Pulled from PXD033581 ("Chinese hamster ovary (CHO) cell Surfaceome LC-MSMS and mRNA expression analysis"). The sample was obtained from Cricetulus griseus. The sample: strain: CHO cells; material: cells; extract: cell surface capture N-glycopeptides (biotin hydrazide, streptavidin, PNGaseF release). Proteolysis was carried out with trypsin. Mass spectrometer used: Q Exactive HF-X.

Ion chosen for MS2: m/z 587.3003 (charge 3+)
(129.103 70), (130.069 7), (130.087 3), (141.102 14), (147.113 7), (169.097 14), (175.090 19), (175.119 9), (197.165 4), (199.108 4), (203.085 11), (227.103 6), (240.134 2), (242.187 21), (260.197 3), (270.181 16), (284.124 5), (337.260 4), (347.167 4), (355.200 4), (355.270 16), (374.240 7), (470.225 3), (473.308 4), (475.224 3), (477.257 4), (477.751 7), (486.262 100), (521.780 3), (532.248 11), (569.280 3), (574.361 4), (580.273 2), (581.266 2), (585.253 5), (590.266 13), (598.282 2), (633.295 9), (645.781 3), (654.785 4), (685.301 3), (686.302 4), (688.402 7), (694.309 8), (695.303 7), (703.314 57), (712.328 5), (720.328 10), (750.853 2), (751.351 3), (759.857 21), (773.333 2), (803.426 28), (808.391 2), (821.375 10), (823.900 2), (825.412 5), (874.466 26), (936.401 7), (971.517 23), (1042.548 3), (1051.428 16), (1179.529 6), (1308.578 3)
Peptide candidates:
1) IKIPEKN[+0.9840]DTSTGQGDR (confidence 0.99)
Molecular formula: C72H122N22O29 | Monoisotopic mass: 1758.8748 Da | Share of listed intensity explained: 37% | Cleavages seen: 14 of 15 | Observed mass: 1758.879 Da | Order taken from the database: G14-D15
Matched peaks: 175.12 y1+ | 347.17 y3+ | 475.22 y4+ | 532.25 y5+ | 633.30 y6+ | 720.33 y7+ | 821.38 y8+ | 936.40 y9+ | 1051.43 y10+ | 1179.53 y11+ | 590.27 y11++ | 1308.58 y12+ | 654.79 y12++ | 703.31 y13++ | 759.86 y14++ | 823.90 y15++ | 242.19 b2+ | 355.27 b3+ | 581.27 y11-H2O++ | 645.78 y12-H2O++ | 694.31 y13-H2O++ | 750.85 y14-H2O++ | 337.26 b3-H2O+ | 355.20 int. PEK | 470.23 int. PEKN[+0.9840] | 585.25 int. PEKN[+0.9840]D | 686.30 int. PEKN[+0.9840]DT | 751.35 y14-H2O++ M+1